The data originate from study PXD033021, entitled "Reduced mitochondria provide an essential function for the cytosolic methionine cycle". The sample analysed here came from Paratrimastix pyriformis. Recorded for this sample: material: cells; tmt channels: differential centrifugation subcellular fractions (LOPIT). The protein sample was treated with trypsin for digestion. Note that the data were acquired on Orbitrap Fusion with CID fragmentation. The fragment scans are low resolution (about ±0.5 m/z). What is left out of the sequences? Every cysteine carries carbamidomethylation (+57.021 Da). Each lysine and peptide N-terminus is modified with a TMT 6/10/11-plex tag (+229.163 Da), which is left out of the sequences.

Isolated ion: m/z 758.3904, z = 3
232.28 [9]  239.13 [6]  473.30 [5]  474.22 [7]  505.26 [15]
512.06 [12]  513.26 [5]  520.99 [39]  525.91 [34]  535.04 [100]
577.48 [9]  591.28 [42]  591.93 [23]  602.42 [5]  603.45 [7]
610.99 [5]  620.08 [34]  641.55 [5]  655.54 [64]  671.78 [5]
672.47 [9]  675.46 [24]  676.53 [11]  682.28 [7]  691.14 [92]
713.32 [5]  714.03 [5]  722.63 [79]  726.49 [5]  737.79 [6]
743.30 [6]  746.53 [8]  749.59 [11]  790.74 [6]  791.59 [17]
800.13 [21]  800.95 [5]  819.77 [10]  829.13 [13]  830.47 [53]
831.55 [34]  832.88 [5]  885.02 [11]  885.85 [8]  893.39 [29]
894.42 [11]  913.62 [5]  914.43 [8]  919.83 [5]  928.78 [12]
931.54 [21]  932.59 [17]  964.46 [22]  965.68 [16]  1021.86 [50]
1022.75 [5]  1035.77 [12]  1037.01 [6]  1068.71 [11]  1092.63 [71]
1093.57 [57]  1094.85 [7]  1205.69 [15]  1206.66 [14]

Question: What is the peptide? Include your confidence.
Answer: IMQIDTHIGAAMSGLSADGR (secure)

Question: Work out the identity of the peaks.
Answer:
535.04  b7²⁺
691.14  b11²⁺
722.63  y15²⁺
1092.63  y12
655.54  b10²⁺
1093.57  y12 isotope
830.47  b5
1021.86  b18²⁺
591.28  b8²⁺
620.08  b9²⁺
831.55  b5 isotope
893.39  y9
675.46  y7
964.46  y10
931.54  b6
800.13  b13²⁺
505.26  y5
1205.69  y13
928.78  b16²⁺
894.42  y9 isotope
676.53  y7 isotope
1068.71  b7
885.02  b15²⁺
232.28  y2
914.43  b6-NH3
603.45  y13²⁺
913.62  b6-H2O
671.78  y14²⁺
713.32  y15-H2O²⁺
602.42  b3

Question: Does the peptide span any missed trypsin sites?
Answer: No.

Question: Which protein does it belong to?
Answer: Proteasome subunit alpha type (PAPYR_3593, A0ABQ8US79), residues 67 to 86.

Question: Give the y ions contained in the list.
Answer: y2, y5, y7, y9, y10, y12, y13, y14 and y15.

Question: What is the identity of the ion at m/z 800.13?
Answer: m/z 800.13, ion b13²⁺, the first 13 residues (IMQIDTHIGAAMS), charge 2+.